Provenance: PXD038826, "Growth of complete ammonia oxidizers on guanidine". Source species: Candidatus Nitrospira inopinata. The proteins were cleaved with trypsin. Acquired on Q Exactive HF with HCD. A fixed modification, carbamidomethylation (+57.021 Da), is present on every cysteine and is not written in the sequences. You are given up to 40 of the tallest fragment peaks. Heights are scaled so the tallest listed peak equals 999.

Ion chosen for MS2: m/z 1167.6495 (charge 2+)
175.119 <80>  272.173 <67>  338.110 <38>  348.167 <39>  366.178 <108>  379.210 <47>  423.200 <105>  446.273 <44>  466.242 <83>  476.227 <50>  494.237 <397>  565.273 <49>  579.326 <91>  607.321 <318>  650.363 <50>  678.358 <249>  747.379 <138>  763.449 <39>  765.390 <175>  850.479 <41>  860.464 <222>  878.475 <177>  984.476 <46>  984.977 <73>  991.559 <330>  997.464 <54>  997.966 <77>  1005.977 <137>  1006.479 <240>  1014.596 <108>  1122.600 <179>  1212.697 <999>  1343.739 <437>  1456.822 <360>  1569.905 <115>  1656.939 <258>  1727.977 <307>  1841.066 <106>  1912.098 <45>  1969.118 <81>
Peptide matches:
1. LDHGAIASLLMPTPTASVIGTLR	99%
Mods: none
Monoisotopic mass: 2333.2777 Da
Precursor error: +2.9 ppm
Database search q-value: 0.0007
Taxon: Candidatus Nitrospira
Annotated peaks:
1212.697  y12
1343.739  y13
494.237  b5
1456.822  y14
991.559  b10
607.321  b6
1727.977  y17
1656.939  y16
678.358  b7
860.464  b9-H2O
1122.600  b11
878.475  b9
765.390  b8
747.379  b8-H2O
1569.905  y15
366.178  b3
1014.596  y10
1841.066  y18
423.200  b4
579.326  a6
466.242  a5
1969.118  y20
175.119  y1
476.227  b5-H2O
650.363  a7
379.210  internal HGAI
1912.098  y19
446.273  y4
850.479  a9
348.167  b3-H2O